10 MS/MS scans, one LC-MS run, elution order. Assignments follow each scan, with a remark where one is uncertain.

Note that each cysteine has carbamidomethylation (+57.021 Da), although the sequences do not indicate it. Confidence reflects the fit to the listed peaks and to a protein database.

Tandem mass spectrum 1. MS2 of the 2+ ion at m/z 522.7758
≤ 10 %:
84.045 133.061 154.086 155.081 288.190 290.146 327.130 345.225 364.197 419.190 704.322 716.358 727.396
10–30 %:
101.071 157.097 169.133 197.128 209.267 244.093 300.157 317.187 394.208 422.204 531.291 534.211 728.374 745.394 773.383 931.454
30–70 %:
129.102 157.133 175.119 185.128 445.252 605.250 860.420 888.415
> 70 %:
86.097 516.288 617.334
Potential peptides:
- LADQTAGAAAR (confidence 0.99)
Calculated mass: 1043.5360 Da
Precursor error: +1.0 ppm
Share of listed intensity explained: 61%
Fragment annotation:
84.045	Q-NH3 immonium
86.097	L/I immonium
101.071	Q immonium
157.133	a2
175.119	y1
185.128	b2
300.157	b3
364.197	y8-H2O++
422.204	y9-NH3++
445.252	y5
516.288	y6
617.334	y7
728.374	y8-NH3
745.394	y8
860.420	y9
931.454	y10
Looks chimeric with: EGGPVADEDR, 2+, precursor 522.73. Ions: b3 244.093, y2 290.146, y3 419.190, y4 534.211, y5 605.250, y6 704.322

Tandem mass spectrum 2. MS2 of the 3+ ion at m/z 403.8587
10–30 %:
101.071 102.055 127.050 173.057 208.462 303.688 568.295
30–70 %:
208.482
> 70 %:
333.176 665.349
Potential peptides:
- GDEAATPANHAR (confidence 0.90)
Calculated mass: 1208.5534 Da
Precursor error: +0.7 ppm
Share of listed intensity explained: 66%
Fragment annotation:
102.055	E immonium
173.057	b2
333.176	y6++
568.295	y5
665.349	y6

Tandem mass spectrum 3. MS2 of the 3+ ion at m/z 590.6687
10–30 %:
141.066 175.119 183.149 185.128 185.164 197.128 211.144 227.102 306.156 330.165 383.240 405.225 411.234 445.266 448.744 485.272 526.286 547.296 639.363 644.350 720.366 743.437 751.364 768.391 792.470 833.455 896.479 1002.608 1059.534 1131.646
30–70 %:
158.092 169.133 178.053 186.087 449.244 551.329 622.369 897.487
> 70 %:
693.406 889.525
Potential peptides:
- NAGPVTVELPVAAPAHVK (confidence 0.99)
Calculated mass: 1768.9836 Da
Precursor error: +0.4 ppm
Share of listed intensity explained: 66%
Fragment annotation:
158.092	a2
169.133	int PV-CO
183.149	int LP-CO
186.087	b2
197.128	int PV
211.144	int LP
306.156	int PAH
330.165	int TVE
383.240	y3
405.225	int PAHV
445.266	y9++
526.286	int PVTVE
551.329	y5
622.369	y6
693.406	y7
751.364	b8-NH3
768.391	b8
792.470	y8
889.525	y9
1002.608	y10
1131.646	y11

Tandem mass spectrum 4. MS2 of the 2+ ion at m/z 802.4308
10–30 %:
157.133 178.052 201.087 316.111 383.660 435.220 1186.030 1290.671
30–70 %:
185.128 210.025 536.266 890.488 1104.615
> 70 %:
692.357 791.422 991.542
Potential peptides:
- LAEGELTVVGVTGSSGK (confidence 0.99)
Calculated mass: 1602.8465 Da
Precursor error: +0.4 ppm
Share of listed intensity explained: 87%
Fragment annotation:
157.133	a2
185.128	b2
201.087	int AE
316.111	int EGE
435.220	y5
536.266	y6
692.357	y8
791.422	y9
890.488	y10
991.542	y11
1104.615	y12
1290.671	y14

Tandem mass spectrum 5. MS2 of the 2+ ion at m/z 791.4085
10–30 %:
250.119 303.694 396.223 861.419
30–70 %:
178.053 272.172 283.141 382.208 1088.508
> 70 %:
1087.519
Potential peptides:
- LPGGAVPEAWQETAR (confidence 0.60)
Fragment annotation:
283.141	int PGGA
382.208	int PGGAV
396.223	b5
861.419	y7
1087.519	y9

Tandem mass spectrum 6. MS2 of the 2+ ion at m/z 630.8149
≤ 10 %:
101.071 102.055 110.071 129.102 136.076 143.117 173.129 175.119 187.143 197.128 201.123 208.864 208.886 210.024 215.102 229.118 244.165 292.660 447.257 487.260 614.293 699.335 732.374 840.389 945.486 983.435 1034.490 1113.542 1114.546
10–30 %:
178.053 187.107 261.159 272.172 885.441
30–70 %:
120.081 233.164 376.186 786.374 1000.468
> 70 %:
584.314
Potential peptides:
- FLDVSDPTNPR (confidence 0.99)
Calculated mass: 1259.6146 Da
Precursor error: +0.5 ppm
Share of listed intensity explained: 87%
Fragment annotation:
120.081	F immonium
175.119	y1
187.107	int VS
201.123	int LD-CO
215.102	int DV
229.118	int LD
233.164	a2
261.159	b2
272.172	y2
292.660	y5++
376.186	b3
487.260	y4
584.314	y5
699.335	y6
786.374	y7
885.441	y8
983.435	y9-NH3
1000.468	y9
1113.542	y10
1114.546	y10 isotope

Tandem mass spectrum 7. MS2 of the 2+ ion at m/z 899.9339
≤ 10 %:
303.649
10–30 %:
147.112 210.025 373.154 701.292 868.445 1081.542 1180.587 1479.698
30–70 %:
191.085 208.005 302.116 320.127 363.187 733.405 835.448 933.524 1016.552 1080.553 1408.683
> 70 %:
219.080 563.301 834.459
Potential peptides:
- M[+15.9949]ATANDVM[+15.9949]VTGISISEK (confidence 0.99)
Calculated mass: 1797.8489 Da
Precursor error: +2.4 ppm
Share of listed intensity explained: 80%
Fragment annotation:
147.112	y1
191.085	a2
219.080	b2
302.116	b3-H2O
320.127	b3
363.187	y3
373.154	b4-H2O
563.301	y5
701.292	b7-H2O
733.405	y7
834.459	y8
933.524	y9
1080.553	y10
1408.683	y13

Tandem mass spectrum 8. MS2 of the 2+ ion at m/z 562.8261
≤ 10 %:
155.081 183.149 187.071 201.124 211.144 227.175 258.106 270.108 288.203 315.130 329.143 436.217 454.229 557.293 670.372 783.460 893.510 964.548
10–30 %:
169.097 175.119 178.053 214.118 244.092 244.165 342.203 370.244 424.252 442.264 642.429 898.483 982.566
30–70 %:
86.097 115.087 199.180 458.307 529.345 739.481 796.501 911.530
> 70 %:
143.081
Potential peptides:
- AAADGPLAGILR (confidence 0.99)
Calculated mass: 1123.6350 Da
Precursor error: +2.4 ppm
Share of listed intensity explained: 83%
Fragment annotation:
86.097	L/I immonium
115.087	a2
143.081	b2
155.081	int GP
175.119	y1
183.149	int PL-CO
187.071	int AD
199.180	int IL-CO
211.144	int PL
214.118	b3
227.175	int IL
244.092	int ADG
258.106	int AAD
270.108	int DGP
288.203	y2
315.130	int AADG
329.143	b4
370.244	y7++
458.307	y4
529.345	y5
642.429	y6
739.481	y7
796.501	y8
893.510	y9-H2O
911.530	y9
964.548	y10-H2O
982.566	y10

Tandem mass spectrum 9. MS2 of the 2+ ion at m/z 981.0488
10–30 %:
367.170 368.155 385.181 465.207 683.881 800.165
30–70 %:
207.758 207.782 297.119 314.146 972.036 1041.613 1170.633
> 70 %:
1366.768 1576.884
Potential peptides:
- QGQAPLPVEPAALGGLSSLR (confidence 0.90)
Calculated mass: 1960.0742 Da
Precursor error: +4.5 ppm
Share of listed intensity explained: 84%
Fragment annotation:
297.119	b3-NH3
314.146	b3
367.170	b4-H2O
368.155	b4-NH3
385.181	b4
465.207	b5-NH3
683.881	y14++
972.036	prec-H2O++
1041.613	y11
1170.633	y12
1366.768	y14
1576.884	y16

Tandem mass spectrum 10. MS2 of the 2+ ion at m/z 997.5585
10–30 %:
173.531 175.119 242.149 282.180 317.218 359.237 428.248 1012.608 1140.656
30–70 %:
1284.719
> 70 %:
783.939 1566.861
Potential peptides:
- VSLQPNAGSQGELAGLLAIR (confidence 0.90)
Calculated mass: 1993.0956 Da
Precursor error: +3.4 ppm
Share of listed intensity explained: 92%
Fragment annotation:
175.119	y1
242.149	int LQ
282.180	b3-H2O
359.237	y3
428.248	b4
783.939	y16++
1012.608	y10
1140.656	y11
1284.719	y13
1566.861	y16

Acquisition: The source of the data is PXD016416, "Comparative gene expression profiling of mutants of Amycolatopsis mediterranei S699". The sample originates from Amycolatopsis mediterranei S699. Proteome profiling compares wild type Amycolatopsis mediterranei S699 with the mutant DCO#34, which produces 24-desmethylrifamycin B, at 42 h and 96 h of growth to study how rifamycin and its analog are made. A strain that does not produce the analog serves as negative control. The sample: material: cells. Protein cleavage by trypsin. Spectra from Q Exactive.